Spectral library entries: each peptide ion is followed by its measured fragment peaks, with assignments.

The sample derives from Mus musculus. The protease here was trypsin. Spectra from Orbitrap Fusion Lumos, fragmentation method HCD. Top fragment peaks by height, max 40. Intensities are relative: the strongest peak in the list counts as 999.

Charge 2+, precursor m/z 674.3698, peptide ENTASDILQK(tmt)
mz 173.092 intens 60 = int TA
mz 178.199 intens 40
mz 178.206 intens 40
mz 181.061 intens 41
mz 199.071 intens 62
mz 216.098 intens 82 = a2
mz 226.082 intens 198 = b2-18
mz 230.170 intens 434 = whole tag
mz 244.093 intens 152 = b2
mz 264.098 intens 40
mz 281.125 intens 110
mz 292.093 intens 42
mz 299.135 intens 88
mz 309.119 intens 303
mz 315.259 intens 57
mz 316.150 intens 52 = int SDI
mz 327.130 intens 338 = b3-18
mz 343.254 intens 117
mz 345.141 intens 101 = b3
mz 352.162 intens 85
mz 353.146 intens 84
mz 357.141 intens 60
mz 370.172 intens 42
mz 375.151 intens 63 = int TASD
mz 376.276 intens 771 = y1
mz 380.157 intens 107
mz 398.167 intens 137 = b4-18
mz 456.338 intens 107
mz 486.324 intens 73 = y2-18
mz 487.308 intens 194 = y2-17
mz 489.360 intens 126
mz 504.335 intens 786 = y2
mz 582.216 intens 47
mz 617.418 intens 999 = y3
mz 730.503 intens 373 = y4
mz 845.529 intens 313 = y5
mz 914.550 intens 41 = y6-18
mz 932.561 intens 587 = y6
mz 1003.598 intens 196 = y7
mz 1104.646 intens 57 = y8
Reliability: 99%

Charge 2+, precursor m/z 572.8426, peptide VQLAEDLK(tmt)
mz 136.076 intens 37
mz 157.133 intens 50 = int LA-28
mz 175.119 intens 29
mz 178.203 intens 124
mz 183.113 intens 24
mz 185.128 intens 68 = int LA
mz 194.081 intens 88
mz 197.129 intens 45
mz 200.139 intens 59 = a2
mz 201.087 intens 48 = int AE
mz 201.123 intens 26
mz 211.108 intens 282 = b2-17
mz 214.155 intens 80 = int QL-28
mz 224.139 intens 25
mz 228.134 intens 999 = b2
mz 230.170 intens 308 = whole tag
mz 242.150 intens 56 = int QL
mz 263.191 intens 35
mz 296.161 intens 25
mz 313.187 intens 32 = int QLA
mz 316.114 intens 60 = int AED
mz 322.188 intens 32
mz 324.192 intens 30 = b3-17
mz 341.218 intens 186 = b3
mz 376.276 intens 653 = y1
mz 429.198 intens 32 = int LAED
mz 489.360 intens 857 = y2
mz 499.298 intens 26
mz 514.303 intens 60 = y7-18^2
mz 586.378 intens 26 = y3-18
mz 604.387 intens 559 = y3
mz 683.421 intens 23
mz 715.419 intens 118 = y4-18
mz 733.430 intens 612 = y4
mz 768.444 intens 28
mz 786.456 intens 29 = y5-18
mz 804.466 intens 919 = y5
mz 899.539 intens 34 = y6-18
mz 917.550 intens 833 = y6
mz 1028.582 intens 111 = y7-17
Reliability: 99%